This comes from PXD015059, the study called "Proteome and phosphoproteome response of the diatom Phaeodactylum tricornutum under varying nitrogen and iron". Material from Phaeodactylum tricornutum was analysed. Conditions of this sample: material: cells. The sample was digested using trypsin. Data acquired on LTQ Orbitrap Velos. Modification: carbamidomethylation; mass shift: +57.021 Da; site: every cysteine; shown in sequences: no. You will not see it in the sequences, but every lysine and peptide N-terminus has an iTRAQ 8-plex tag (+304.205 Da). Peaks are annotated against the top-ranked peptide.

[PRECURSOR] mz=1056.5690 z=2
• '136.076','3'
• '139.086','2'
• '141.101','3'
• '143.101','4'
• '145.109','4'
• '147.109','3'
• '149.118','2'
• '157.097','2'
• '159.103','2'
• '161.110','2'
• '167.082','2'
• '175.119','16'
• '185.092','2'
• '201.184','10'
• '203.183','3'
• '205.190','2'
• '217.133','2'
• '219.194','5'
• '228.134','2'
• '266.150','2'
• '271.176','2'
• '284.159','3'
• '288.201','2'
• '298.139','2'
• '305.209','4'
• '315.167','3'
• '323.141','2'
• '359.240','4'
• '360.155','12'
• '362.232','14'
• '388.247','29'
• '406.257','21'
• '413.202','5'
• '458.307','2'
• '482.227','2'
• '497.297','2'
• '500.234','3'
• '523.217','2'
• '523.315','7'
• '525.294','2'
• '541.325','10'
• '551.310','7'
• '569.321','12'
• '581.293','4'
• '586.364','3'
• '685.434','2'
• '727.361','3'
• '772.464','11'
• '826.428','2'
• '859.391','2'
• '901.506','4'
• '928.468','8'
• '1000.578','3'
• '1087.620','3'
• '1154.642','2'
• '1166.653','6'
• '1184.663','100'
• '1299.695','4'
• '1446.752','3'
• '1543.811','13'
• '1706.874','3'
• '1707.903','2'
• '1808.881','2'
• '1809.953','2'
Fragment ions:
m/z 1184.663: y11
m/z 406.257: b1
m/z 175.119: y1
m/z 1543.811: y14
m/z 569.321: b2
m/z 360.155: int. PFN[+0.9840]
m/z 772.464: y7
m/z 541.325: a2
m/z 928.468: b5
m/z 551.310: b2-H2O
m/z 1166.653: y11-H2O
m/z 413.202: int. PSVE
m/z 305.209: whole tag
m/z 1299.695: y12
m/z 359.240: y3
m/z 901.506: y8
m/z 500.234: int. PSVES
m/z 1706.874: y15
m/z 1000.578: y9
m/z 586.364: y5
m/z 1087.620: y10
m/z 284.159: int. PSV
m/z 136.076: imm(Y)
m/z 1446.752: y13
m/z 315.167: int. SVQ
m/z 228.134: int. VQ
m/z 458.307: y4
m/z 685.434: y6
m/z 271.176: y2-NH3
m/z 185.092: int. PS
m/z 167.082: int. PS-H2O
m/z 266.150: int. PSV-H2O
m/z 157.097: int. PS-CO
m/z 288.201: y2
m/z 523.217: int. YPFN[+0.9840]
Plausible peptides:
1. TYPFN[+0.9840]PSVESVQVALR (99%)
Modified residues: deamidation on N5
Elemental formula: C89[13C]7H150N23[15N]O29
Theoretical neutral mass: 2111.1206 Da
Precursor mass error: +1.4 ppm
Matched intensity: 70%
Cleavages seen: 15 of 15
Protein match: Uncharacterized protein (PTTT1_LOCUS37578, A0A8J9SBM9)
Position in protein: 156-171
Taxon: Phaeodactylum tricornutum